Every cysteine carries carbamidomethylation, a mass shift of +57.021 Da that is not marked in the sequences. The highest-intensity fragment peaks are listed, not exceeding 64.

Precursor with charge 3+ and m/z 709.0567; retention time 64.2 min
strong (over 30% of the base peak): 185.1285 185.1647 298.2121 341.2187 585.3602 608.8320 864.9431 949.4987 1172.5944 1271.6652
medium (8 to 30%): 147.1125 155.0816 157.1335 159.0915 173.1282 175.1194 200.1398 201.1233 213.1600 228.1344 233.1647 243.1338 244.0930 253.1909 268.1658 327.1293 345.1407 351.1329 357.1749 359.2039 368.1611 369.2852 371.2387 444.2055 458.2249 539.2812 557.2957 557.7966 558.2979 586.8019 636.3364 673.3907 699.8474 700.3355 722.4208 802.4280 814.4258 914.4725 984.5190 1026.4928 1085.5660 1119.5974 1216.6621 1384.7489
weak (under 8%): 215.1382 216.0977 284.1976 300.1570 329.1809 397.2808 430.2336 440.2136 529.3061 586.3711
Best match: LALVTGGEIVSTFDHPELVK
How sure: 99%
Alternatives: none close
Modifications: none
Chemical formula: C97H157N23O30
Calculated monoisotopic mass: 2124.1467 Da
Share of listed intensity explained: 46%
Backbone bonds with an ion: 12 of 19
Precursor neutral mass: 2124.148 Da
Assignments: {"147.1125": "y_1", "585.3602": "y_5", "722.4208": "y_6", "984.5190": "y_8", "1085.5660": "y_9", "1172.5944": "y_10", "586.8019": "y_10++", "1271.6652": "y_11", "636.3364": "y_11++", "1384.7489": "y_12", "814.4258": "y_15++", "864.9431": "y_16++", "914.4725": "y_17++", "185.1285": "b_2", "298.2121": "b_3", "397.2808": "b_4", "157.1335": "a_2", "369.2852": "a_4", "216.0977": "internal-TGG", "244.0930": "internal-GGE", "284.1976": "internal-ALV", "300.1570": "internal-GEI", "345.1407": "internal-TGGE", "357.1749": "internal-GGEI"}

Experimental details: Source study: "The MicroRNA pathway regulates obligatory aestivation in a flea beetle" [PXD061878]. The sample derives from Psylliodes chrysocephalus. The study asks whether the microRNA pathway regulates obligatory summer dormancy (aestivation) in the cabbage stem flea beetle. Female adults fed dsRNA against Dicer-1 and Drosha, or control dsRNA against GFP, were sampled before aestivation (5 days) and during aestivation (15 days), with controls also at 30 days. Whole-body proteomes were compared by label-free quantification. Experimental condition: material: whole body, adult females (pool of 4). For digestion, trypsin was used. For these measurements the instrument was Q Exactive and fragmentation was done by HCD.